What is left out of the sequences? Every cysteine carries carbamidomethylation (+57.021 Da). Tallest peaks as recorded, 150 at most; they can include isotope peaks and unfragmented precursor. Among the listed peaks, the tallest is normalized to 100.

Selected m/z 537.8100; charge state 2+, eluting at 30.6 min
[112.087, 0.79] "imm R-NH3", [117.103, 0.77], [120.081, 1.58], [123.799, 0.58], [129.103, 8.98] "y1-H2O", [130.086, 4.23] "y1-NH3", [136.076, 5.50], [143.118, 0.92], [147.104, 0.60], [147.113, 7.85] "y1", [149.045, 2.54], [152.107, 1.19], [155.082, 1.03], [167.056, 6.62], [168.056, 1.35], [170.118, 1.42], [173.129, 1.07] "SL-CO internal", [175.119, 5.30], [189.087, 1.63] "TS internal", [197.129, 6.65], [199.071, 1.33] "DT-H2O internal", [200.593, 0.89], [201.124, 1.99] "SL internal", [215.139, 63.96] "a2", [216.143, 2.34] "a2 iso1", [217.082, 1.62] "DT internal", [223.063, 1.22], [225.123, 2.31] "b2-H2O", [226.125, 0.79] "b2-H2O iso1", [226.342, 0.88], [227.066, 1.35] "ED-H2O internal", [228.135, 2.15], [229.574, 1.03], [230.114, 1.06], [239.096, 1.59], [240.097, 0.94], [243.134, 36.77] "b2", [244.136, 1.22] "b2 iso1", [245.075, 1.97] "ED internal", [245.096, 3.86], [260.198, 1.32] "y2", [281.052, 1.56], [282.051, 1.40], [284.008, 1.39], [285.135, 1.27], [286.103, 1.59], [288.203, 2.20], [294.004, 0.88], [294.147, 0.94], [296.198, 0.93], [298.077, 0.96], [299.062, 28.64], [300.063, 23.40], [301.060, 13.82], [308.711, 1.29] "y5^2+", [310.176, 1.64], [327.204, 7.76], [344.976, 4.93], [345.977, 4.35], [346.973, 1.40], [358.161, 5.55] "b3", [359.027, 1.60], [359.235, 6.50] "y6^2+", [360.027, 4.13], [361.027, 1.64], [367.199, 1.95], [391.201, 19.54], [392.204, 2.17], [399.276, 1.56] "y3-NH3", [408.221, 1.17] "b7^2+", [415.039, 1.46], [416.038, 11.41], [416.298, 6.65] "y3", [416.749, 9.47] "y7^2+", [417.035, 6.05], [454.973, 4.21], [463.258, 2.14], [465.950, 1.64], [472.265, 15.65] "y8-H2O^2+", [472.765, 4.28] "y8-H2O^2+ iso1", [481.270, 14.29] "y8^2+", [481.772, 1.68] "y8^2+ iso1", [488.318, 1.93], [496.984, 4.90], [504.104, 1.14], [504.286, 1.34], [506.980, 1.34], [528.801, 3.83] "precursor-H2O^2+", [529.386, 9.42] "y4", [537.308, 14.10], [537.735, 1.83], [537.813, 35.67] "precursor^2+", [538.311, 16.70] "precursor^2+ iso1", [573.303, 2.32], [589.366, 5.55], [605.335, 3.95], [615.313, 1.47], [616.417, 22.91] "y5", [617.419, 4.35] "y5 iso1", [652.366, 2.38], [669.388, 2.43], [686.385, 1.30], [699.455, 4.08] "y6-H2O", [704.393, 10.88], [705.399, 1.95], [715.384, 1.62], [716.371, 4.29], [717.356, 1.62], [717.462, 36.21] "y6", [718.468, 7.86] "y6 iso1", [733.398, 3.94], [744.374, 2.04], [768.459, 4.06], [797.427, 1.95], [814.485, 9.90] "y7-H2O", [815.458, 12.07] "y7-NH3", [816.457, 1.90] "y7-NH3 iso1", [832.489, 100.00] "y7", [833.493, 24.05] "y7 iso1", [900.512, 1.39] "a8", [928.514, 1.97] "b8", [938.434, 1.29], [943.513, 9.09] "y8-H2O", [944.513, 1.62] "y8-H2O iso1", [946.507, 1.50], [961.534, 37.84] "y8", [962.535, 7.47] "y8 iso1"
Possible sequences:
* LEDTSLRLK (prob. 99%)
Molecular formula: C46H83N13O16
Monoisotopic mass: 1073.6081 Da
Mass error: -2.4 ppm
Share of listed intensity explained: 66%
Taxon: Homo sapiens

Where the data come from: Sampled organism(s): Homo sapiens. Proteins were digested with trypsin. The spectra were recorded with HCD fragmentation.